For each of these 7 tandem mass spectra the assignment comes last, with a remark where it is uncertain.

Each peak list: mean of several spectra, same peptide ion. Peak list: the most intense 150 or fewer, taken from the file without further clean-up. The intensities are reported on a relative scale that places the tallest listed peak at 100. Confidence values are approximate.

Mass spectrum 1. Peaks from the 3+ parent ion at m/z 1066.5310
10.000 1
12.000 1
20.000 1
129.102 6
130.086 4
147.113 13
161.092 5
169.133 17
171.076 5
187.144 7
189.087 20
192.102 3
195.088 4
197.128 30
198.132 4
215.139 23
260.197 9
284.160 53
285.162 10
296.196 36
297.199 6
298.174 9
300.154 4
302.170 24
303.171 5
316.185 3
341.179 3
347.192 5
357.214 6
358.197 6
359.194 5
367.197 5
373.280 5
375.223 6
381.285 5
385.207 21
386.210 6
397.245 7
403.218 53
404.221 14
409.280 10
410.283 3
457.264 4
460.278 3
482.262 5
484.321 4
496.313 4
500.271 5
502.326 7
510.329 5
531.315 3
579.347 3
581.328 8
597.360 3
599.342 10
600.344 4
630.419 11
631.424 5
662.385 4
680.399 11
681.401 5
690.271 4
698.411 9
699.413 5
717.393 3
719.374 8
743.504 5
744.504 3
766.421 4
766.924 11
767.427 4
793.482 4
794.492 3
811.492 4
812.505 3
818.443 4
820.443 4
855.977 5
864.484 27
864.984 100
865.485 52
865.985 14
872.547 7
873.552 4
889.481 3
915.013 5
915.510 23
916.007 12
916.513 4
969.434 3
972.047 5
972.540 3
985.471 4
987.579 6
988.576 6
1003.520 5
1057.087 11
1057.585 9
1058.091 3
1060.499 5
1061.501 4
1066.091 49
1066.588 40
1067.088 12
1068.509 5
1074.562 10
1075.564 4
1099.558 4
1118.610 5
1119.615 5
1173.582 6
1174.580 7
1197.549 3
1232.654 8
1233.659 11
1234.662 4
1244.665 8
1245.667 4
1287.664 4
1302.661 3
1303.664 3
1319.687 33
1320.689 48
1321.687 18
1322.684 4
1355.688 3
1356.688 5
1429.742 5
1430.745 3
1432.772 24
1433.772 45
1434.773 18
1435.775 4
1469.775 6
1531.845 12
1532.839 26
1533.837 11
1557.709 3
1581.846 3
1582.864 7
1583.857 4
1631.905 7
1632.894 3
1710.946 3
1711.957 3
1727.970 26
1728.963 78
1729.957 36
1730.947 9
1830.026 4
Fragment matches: {"147.11": "y1 +K", "347.19": "y3 +AE", "460.28": "y4 +I", "531.32": "y5 +A", "719.37": "y7 +GM", "818.44": "y8 +V", "889.48": "y9 +A", "1003.52": "y10 +N", "1074.56": "y11 +A", "1244.67": "y13 +GI", "195.09": "b2 +GH", "969.43": "b10", "1068.51": "b11 +V", "1197.55": "b12 +E", "1557.71": "b16", "129.10": "y1-18", "130.09": "y1-17", "1355.69": "y14-18", "1356.69": "y14-17", "1075.56": "y11 isotope", "1245.67": "y13 isotope"}
Best candidate: GHPEVGYTAGVETTTGPLGQ(deam)GIANAVGMAIAEK (0.85); another sequence or form (0.15)
Theoretical neutral mass: 3196.5710 Da
Intensity explained: 7%
Source protein: Transketolase 1 (tktA, P27302)

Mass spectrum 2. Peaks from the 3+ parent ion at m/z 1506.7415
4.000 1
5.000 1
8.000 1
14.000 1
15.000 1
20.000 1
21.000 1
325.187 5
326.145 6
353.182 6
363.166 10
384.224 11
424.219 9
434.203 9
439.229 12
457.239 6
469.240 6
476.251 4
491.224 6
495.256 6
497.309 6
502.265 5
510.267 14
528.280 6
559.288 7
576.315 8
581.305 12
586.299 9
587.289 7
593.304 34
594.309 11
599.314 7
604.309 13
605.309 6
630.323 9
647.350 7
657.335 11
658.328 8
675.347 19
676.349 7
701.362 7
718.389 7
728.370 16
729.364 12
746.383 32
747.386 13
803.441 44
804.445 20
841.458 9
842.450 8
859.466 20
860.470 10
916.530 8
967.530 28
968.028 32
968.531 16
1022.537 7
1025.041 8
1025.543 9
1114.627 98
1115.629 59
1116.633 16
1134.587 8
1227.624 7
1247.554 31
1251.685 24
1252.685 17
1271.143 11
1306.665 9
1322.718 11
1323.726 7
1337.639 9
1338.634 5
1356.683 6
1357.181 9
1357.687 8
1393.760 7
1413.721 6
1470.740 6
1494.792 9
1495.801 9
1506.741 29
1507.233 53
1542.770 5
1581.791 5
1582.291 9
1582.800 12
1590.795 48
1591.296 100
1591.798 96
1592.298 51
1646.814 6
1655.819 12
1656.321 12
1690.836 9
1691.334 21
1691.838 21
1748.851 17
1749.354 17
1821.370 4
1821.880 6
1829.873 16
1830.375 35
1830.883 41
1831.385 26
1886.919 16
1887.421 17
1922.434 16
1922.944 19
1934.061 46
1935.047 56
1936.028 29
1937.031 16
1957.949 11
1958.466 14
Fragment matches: {"593.30": "y5", "803.44": "y7 +PI", "916.53": "y8 +L", "1114.63": "y10 +PT", "1251.69": "y11 +H", "1322.72": "y12 +A", "1393.76": "y13 +A", "1934.06": "y18", "967.53": "y18^2", "1025.04": "y19^2 +D", "1356.68": "y26^2", "1470.74": "y28^2 +N(deam)L", "1542.77": "y30^2 +GS", "1655.82": "y32^2 +EP", "1691.33": "y33^2 +A", "1748.85": "y34^2 +D", "1886.92": "y36^2 +IY", "1922.43": "y37^2 +A", "1957.95": "y38^2 +A", "363.17": "b3 +FSQ", "434.20": "b4 +A", "491.22": "b5 +G", "604.31": "b6 +L", "675.35": "b7 +A", "746.38": "b8 +A", "859.47": "b9 +I", "1022.54": "b10 +Y", "1337.64": "b13 +DAE", "1646.81": "y32-18^2", "1821.37": "y35-18^2", "586.30": "b6-18", "657.34": "b7-18", "728.37": "b8-18", "729.36": "b8-17", "841.46": "b9-18", "576.32": "a6", "647.35": "a7", "718.39": "a8", "1506.74": "parent^3", "594.31": "y5 isotope", "605.31": "b6 isotope", "658.33": "b7-18 isotope", "676.35": "b7 isotope", "747.39": "b8 isotope", "804.45": "y7 isotope", "842.45": "b9-18 isotope", "860.47": "b9 isotope", "968.03": "y18^2 isotope", "968.53": "y18^2 2nd isotope", "1025.54": "y19^2 isotope", "1115.63": "y10 isotope", "1116.63": "y10 2nd isotope", "1252.69": "y11 isotope", "1323.73": "y12 isotope", "1338.63": "b13 isotope", "1357.18": "y26^2 isotope", "1357.69": "y26^2 2nd isotope", "1656.32": "y32^2 isotope", "1691.84": "y33^2 isotope", "1749.35": "y34^2 isotope", "1821.88": "y35-18^2 isotope", "1887.42": "y36^2 isotope", "1922.94": "y37^2 isotope", "1935.05": "y18 isotope", "1936.03": "y18 2nd isotope", "1937.03": "y18 3rd isotope", "1958.47": "y38^2 isotope"}
Best candidate: FSQAGLAAIYDAEPGSN(deam)LTASGEAFDPTQLTAAHPTLPIPSYAR (0.99)
Theoretical neutral mass: 4517.2027 Da
Intensity explained: 60%
Source protein: Endolytic peptidoglycan transglycosylase RlpA (rlpA, P10100)

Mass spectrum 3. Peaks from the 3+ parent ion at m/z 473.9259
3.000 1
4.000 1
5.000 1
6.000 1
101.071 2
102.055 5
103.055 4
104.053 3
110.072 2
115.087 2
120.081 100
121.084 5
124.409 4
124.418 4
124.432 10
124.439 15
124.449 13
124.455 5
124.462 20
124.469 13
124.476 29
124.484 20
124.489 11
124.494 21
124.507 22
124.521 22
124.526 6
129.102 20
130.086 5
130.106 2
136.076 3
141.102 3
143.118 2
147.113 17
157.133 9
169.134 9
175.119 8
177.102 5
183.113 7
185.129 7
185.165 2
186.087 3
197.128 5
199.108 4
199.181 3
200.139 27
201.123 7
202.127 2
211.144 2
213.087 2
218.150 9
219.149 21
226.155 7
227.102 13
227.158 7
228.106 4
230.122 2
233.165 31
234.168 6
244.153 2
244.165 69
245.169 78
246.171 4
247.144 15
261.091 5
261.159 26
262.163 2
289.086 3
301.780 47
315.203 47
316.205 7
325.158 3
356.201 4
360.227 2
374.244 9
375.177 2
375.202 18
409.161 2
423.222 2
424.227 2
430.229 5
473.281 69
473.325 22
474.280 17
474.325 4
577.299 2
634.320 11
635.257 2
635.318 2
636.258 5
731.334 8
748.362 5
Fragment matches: {"147.11": "y1 +K", "218.15": "y2 +A", "315.20": "y3 +P", "430.23": "y4 +D", "577.30": "y5 +F", "634.32": "y6 +G", "748.36": "y7 +N", "261.16": "b2 +FL", "374.24": "b3 +L", "129.10": "y1-18", "130.09": "y1-17", "200.14": "y2-18", "201.12": "y2-17", "731.33": "y7-17", "233.17": "a2", "120.08": "imm(F)", "121.08": "imm(F) isotope", "130.11": "y1-18 isotope", "202.13": "y2-17 isotope", "234.17": "a2 isotope", "262.16": "b2 isotope", "316.21": "y3 isotope", "635.32": "y6 isotope"}
Best candidate: FLLANLNGFDPAK (0.99)
Theoretical neutral mass: 1418.7558 Da
Intensity explained: 32%
Source protein: Isoleucine--tRNA ligase (ileS, P00956)

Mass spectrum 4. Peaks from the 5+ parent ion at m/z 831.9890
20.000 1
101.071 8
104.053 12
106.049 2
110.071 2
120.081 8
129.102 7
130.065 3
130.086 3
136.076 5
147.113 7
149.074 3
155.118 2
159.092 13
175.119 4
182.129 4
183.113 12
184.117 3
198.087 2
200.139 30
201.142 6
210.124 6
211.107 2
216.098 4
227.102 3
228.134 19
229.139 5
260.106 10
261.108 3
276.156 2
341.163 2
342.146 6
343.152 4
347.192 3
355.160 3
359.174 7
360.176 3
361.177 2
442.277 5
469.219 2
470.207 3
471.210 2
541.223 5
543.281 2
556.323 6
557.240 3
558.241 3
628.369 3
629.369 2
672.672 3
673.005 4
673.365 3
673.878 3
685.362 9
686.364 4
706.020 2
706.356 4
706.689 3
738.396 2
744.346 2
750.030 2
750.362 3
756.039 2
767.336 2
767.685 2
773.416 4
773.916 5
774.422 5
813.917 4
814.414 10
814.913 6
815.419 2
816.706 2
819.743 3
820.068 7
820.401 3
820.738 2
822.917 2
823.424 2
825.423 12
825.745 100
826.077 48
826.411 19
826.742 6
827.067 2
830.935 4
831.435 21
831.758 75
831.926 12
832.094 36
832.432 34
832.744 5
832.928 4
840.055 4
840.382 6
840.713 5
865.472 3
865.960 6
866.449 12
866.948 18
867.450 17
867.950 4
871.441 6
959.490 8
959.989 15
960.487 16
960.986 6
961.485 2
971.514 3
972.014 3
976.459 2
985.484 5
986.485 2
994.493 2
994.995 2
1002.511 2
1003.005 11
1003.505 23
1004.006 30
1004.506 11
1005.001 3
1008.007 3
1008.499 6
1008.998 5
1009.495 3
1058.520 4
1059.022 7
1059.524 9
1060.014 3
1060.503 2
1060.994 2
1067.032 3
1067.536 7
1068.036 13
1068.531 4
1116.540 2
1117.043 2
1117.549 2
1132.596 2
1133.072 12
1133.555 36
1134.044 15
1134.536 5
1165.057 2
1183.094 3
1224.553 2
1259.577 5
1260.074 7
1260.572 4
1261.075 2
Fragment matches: {"175.12": "y1 +R", "442.28": "y4 +PAV", "556.32": "y5 +N", "685.36": "y6 +E", "871.44": "y7 +W", "985.48": "y8 +N", "1259.58": "b21^2", "840.06": "b21^3", "1183.09": "y20-18^2", "101.07": "imm(Q)", "110.07": "imm(H)", "120.08": "imm(F)", "136.08": "imm(Y)", "159.09": "imm(W)", "686.36": "y6 isotope", "840.38": "b21^3 isotope", "840.71": "b21^3 2nd isotope", "986.49": "y8 isotope", "1260.07": "b21^2 isotope", "1260.57": "b21^2 2nd isotope", "1261.08": "b21^2 3rd isotope"}
Best candidate: FGGSAWHWHAESEQYYLHLFAPEQADLNWENPAVR (0.60); another sequence or form (0.40)

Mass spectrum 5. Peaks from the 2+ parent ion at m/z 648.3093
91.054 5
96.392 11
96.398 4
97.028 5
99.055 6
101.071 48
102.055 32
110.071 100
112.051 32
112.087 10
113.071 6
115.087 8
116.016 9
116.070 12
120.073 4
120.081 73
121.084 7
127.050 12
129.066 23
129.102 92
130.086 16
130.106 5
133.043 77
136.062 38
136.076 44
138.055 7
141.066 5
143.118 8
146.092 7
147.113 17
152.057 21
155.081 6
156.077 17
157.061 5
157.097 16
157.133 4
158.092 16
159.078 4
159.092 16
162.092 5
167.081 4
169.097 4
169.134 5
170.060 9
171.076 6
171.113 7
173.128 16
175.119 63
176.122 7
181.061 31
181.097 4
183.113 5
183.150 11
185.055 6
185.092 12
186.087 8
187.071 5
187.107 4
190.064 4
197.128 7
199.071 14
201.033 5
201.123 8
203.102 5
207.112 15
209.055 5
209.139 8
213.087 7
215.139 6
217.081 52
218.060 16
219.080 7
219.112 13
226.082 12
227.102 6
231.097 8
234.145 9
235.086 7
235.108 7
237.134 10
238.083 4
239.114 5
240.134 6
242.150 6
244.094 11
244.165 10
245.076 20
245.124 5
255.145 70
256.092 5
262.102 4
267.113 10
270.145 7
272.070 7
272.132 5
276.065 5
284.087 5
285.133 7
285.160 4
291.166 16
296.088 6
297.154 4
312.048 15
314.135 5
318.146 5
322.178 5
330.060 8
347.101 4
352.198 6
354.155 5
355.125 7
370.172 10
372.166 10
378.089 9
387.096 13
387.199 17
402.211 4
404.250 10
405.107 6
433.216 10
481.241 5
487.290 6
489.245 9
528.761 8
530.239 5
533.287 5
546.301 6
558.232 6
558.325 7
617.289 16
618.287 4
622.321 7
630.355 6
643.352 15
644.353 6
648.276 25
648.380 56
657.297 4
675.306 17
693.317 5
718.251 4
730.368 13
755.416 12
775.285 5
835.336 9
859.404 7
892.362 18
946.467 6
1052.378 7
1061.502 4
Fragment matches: {"175.12": "y1 +R", "387.20": "y3 +PD", "617.29": "y5 +TE", "730.37": "y6 +I", "1061.50": "y9 +TTE", "235.11": "b2 +FS", "158.09": "y1-17", "272.13": "y2-18", "370.17": "y3-17", "318.15": "b3-18", "207.11": "a2", "102.06": "imm(E)", "112.09": "imm(R-17)", "120.08": "imm(F)", "121.08": "imm(F) isotope", "176.12": "y1 isotope", "618.29": "y5 isotope"}
Best candidate: FSTTEITEPDR (0.90)
Theoretical neutral mass: 1294.6041 Da
Intensity explained: 16%

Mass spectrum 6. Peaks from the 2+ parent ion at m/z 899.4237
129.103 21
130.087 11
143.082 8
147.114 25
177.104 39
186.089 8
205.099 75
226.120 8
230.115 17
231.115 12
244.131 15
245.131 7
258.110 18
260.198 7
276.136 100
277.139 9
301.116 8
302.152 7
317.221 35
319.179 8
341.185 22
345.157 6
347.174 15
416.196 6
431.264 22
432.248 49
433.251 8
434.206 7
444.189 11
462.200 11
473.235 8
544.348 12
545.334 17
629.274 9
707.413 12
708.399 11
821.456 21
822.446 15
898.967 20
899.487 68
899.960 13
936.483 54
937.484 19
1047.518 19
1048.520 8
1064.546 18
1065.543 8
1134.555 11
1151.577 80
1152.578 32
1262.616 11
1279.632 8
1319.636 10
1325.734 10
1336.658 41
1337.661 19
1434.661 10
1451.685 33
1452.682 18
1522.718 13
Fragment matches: {"147.11": "y1 +K", "260.20": "y2 +L", "317.22": "y3 +G", "432.25": "y4 +N(deam)", "545.33": "y5 +L", "708.40": "y6 +Y", "822.45": "y7 +N", "936.48": "y8 +N", "1064.55": "y9 +Q", "1151.58": "y10 +S", "1279.63": "y11 +Q", "1336.66": "y12 +G", "1451.69": "y13 +D", "1522.72": "y14 +A", "205.10": "b2 +GF", "276.14": "b3 +A", "347.17": "b4 +A", "462.20": "b5 +D", "129.10": "y1-18", "130.09": "y1-17", "1047.52": "y9-17", "1134.56": "y10-17", "1262.62": "y11-17", "1319.64": "y12-17", "1434.66": "y13-17", "444.19": "b5-18", "629.27": "b7-18", "177.10": "a2", "319.18": "a4", "434.21": "a5", "143.08": "int. AA", "186.09": "int. GQ", "258.11": "int. AAD", "301.12": "int. DGQ", "277.14": "b3 isotope", "433.25": "y4 isotope", "937.48": "y8 isotope", "1048.52": "y9-17 isotope", "1065.54": "y9 isotope", "1152.58": "y10 isotope", "1337.66": "y12 isotope", "1452.68": "y13 isotope"}
Best candidate: GFAADGQSQNNYLN(deam)GLK (0.80); GFAADGQSQNN(deam)YLNGLK (0.10); GFAADGQSQN(deam)NYLNGLK (0.10)

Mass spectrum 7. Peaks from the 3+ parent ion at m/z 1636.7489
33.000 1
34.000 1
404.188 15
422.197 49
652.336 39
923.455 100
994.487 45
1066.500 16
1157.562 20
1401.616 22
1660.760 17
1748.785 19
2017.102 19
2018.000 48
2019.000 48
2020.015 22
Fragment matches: {"652.34": "y6", "923.46": "y9 +PSS", "994.49": "y10 +A", "1157.56": "y11 +Y", "1660.76": "y16", "2018.00": "y19 +PLF", "422.20": "b3 +FHH", "1066.50": "b9", "1401.62": "b12 +YGD", "1748.79": "b15 +LPH", "404.19": "b3-18", "2019.00": "y19 isotope", "2020.02": "y19 2nd isotope"}
Best candidate: FHHISTDEVYGDLPHPDEVN(deam)N(deam)TEELPLFTETTAYAPSSPYSASK (0.60); another sequence or form (0.40)

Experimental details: Derived from Escherichia coli. These are HCD spectra.